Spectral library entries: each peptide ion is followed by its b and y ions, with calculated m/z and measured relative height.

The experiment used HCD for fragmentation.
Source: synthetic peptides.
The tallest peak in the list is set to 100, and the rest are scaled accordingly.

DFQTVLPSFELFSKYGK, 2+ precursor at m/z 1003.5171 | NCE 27
1302.673 = 100.0 (y(11))
1415.757 = 44.0 (y(12))
492.209 = 22.0 (b(4))
591.277 = 21.0 (b(5))
704.361 = 14.0 (b(6))
391.161 = 11.0 (b(3))
1514.825 = 8.0 (y(13))
1615.873 = 8.0 (y(14))
263.103 = 6.0 (b(2))
582.325 = 6.0 (y(5))
651.840 = 6.0 (y(11)++)
367.198 = 5.0 (y(3))
708.382 = 5.0 (y(12)++)
729.393 = 5.0 (y(6))
808.440 = 4.0 (y(14)++)
842.477 = 4.0 (y(7))
872.469 = 4.0 (y(15)++)
1205.620 = 4.0 (y(10))
204.134 = 3.0 (y(2))
971.520 = 3.0 (y(8))
495.293 = 2.0 (y(4))
757.916 = 2.0 (y(13)++)
946.004 = 2.0 (y(16)++)
1118.588 = 2.0 (y(9))

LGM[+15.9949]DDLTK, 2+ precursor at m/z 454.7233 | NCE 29
795.355 = 100.0 (y(7))
147.113 = 26.0 (y(1))
738.334 = 25.0 (y(6))
591.298 = 21.0 (y(5))
171.113 = 18.0 (b(2))
361.245 = 11.0 (y(3))
248.160 = 10.0 (y(2))
476.271 = 8.0 (y(4))
369.671 = 3.0 (y(6)++)
548.202 = 2.0 (b(5))

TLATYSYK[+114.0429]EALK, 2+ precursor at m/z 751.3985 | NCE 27
952.510 = 100.0 (y(7))
215.139 = 87.0 (b(2))
1287.658 = 75.0 (y(10))
1115.573 = 70.0 (y(8))
1216.621 = 65.0 (y(9))
644.333 = 49.0 (y(10)++)
286.176 = 42.0 (b(3))
865.478 = 30.0 (y(6))
702.414 = 24.0 (y(5))
387.224 = 22.0 (b(4))
147.113 = 18.0 (y(1))
558.290 = 17.0 (y(8)++)
608.814 = 16.0 (y(9)++)
460.277 = 15.0 (y(4))
331.234 = 9.0 (y(3))
260.197 = 7.0 (y(2))
678.346 = 6.0 (b(11)++)
550.287 = 5.0 (b(5))
700.875 = 5.0 (y(11)++)
1355.684 = 5.0 (b(11))
1042.520 = 3.0 (b(8))
1171.563 = 3.0 (b(9))
1242.600 = 3.0 (b(10))